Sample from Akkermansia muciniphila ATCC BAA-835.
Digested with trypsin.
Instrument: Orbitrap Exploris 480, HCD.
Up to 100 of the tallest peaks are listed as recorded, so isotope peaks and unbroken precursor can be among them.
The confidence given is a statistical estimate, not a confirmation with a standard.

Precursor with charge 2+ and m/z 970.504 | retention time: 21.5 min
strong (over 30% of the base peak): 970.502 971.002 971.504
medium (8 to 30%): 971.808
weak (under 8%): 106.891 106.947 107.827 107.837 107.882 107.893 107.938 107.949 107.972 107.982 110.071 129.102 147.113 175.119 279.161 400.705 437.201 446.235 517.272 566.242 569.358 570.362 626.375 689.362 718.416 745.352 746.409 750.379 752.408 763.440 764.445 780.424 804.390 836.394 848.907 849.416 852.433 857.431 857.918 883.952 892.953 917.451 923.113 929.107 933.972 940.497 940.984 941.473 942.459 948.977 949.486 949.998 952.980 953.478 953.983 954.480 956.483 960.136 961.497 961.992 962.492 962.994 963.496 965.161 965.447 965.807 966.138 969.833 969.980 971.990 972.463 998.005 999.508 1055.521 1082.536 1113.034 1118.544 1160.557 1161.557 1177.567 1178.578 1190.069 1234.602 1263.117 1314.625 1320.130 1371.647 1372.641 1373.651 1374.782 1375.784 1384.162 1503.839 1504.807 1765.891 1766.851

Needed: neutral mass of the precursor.
1938.993 Da [(m/z − 1.00728) × 2].

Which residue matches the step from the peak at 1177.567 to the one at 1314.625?
Subtraction gives 137.058, which matches the residue mass of histidine (H) (137.059).

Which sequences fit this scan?
LIWRGHPGKLSEEMMR [firm, 99%]

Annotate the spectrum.
y1 +R = 175.119 | y3 +MM = 437.201 | y4 +E = 566.242 | y10 = 1177.567 | y11 +H = 1314.625 | y12 +G = 1371.647 | y14++ +WR = 857.431 | b4 = 569.358 | b5 +G = 626.375 | b6 +H = 763.440 | b12 = 1374.782 | b13++ +E = 752.408 | b15 +MM = 1765.891 | y10-NH3 = 1160.557 | y14-NH3++ = 848.907 | b6-NH3 = 746.409 | parent-H2O++ = 961.497 | parent-NH3++ = 961.992 | parent++ = 970.502 | H immonium = 110.071 | b4 isotope = 570.362 | b6 isotope = 764.445 | parent-NH3++ isotope = 962.492 | parent-NH3++ 2nd isotope = 962.994 | parent-NH3++ 3rd isotope = 963.496 | parent++ isotope = 971.002 | parent++ 2nd isotope = 971.504 | y10-NH3 isotope = 1161.557 | y10 isotope = 1178.578 | y12 isotope = 1372.641 | y12 2nd isotope = 1373.651 | b12 isotope = 1375.784

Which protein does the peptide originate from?
Redoxin domain protein (Amuc_0260, B2UMF4), residues 165 to 180.

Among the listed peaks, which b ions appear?
b4, b5, b6, b12, b13 and b15.

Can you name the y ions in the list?
y1, y3, y4, y10, y11, y12 and y14.

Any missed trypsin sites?
The number of missed sites is 2: after R4 and K9.